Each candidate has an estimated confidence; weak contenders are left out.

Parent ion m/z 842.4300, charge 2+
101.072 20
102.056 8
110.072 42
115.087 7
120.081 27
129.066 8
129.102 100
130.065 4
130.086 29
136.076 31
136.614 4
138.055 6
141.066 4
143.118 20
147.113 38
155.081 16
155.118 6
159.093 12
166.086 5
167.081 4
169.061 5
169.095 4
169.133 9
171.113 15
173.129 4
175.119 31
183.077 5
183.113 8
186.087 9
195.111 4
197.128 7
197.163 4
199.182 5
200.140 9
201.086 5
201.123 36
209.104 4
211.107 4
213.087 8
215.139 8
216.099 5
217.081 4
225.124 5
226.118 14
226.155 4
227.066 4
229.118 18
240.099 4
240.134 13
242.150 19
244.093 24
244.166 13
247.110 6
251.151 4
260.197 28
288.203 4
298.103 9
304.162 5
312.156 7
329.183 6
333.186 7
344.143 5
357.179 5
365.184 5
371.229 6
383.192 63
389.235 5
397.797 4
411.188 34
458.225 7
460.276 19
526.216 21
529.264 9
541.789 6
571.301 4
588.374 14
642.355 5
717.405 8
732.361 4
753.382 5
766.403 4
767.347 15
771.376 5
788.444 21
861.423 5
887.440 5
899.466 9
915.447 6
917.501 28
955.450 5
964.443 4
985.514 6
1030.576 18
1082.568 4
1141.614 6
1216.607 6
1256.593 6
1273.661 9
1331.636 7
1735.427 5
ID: (pyro)-QADIDQLEAEKAELK
Reliability: 0.99
Chemical formula: C72H118N18O28; Calculated mass: 1682.8363 Da; Precursor mass error: +5.4 ppm; Backbone bonds with an ion: 13 of 14; Species: Homo sapiens; Neutral mass: 1682.845 Da; Stretches of unproven order: Q1-A2
Annotated peaks: 101.07 Imm-Q, 102.06 Imm-E, 129.10 y1-H2O, 130.09 y1-NH3, 147.11 y1, 155.08 a2, 183.08 b2, 260.20 y2, 298.10 b3, 329.18 internal-AEK, 344.14 internal-DID, 357.18 internal-IDQ, 371.23 y3-H2O, 383.19 a4, 389.24 y3, 411.19 b4, 458.23 internal-EAEK, 460.28 y4, 526.22 b5, 571.30 y10-NH3++, 588.37 y5, 717.41 y6, 767.35 b7, 788.44 y7, 917.50 y8, 1030.58 y9, 1141.61 y10-NH3, 1273.66 y11

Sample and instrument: Biological source: Homo sapiens. Recorded for this sample: material: primary fibroblasts; treatment: interleukin 1-beta; extract: cytoplasmic fraction; method: Q Exactive, data-dependent, label-free. The peptide ions were fragmented by HCD.